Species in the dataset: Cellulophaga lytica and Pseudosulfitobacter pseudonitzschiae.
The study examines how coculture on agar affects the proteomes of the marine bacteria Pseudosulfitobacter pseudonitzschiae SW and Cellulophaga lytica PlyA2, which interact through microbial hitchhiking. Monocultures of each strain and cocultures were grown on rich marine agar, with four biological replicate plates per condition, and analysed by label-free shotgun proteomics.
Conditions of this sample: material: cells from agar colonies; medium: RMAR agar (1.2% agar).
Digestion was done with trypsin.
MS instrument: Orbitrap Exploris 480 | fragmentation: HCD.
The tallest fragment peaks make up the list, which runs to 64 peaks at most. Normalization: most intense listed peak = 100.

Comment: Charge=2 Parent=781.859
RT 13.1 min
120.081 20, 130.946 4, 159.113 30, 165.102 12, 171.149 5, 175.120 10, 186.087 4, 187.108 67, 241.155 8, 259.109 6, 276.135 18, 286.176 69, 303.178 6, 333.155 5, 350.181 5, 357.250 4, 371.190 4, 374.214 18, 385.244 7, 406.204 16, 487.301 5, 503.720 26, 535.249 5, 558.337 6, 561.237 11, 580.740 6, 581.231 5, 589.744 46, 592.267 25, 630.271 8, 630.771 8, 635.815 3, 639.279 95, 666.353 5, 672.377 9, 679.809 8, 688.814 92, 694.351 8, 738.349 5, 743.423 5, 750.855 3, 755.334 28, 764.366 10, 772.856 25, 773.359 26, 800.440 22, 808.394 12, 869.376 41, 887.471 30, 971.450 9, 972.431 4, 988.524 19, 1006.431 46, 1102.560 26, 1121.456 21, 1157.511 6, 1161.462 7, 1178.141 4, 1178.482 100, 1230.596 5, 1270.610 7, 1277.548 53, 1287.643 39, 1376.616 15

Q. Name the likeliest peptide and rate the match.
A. SVVVGDHNYGEGSSR (0.90)

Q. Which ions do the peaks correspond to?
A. 175.120 y1; 406.204 y4; 535.249 y5; 592.267 y6; 755.334 y7; 869.376 y8; 1006.431 y9; 503.720 y9++; 1121.456 y10; 561.237 y10++; 1178.482 y11; 589.744 y11++; 1277.548 y12; 639.279 y12++; 1376.616 y13; 688.814 y13++; 738.349 y14++; 187.108 b2; 286.176 b3; 385.244 b4; 694.351 b7; 808.394 b8; 971.450 b9; 1157.511 b11; 1161.462 y11-NH3; 580.740 y11-H2O++; 581.231 y11-NH3++; 630.271 y12-H2O++; 630.771 y12-NH3++; 679.809 y13-H2O++; 159.113 a2; 357.250 a4; 666.353 a7; 772.856 precursor-H2O++; 371.190 internal VVGD; 773.359 precursor-H2O++ iso1
Probably co-isolated: FQGQNTSGANAIAQR, 2+, precursor 781.89. Ions: 276.135 b2; 303.178 y2; 333.155 b3; 374.214 y3; 487.301 y4; 558.337 y5; 672.377 y6; 800.440 y8; 887.471 y9; 1102.560 y11; 1287.643 y13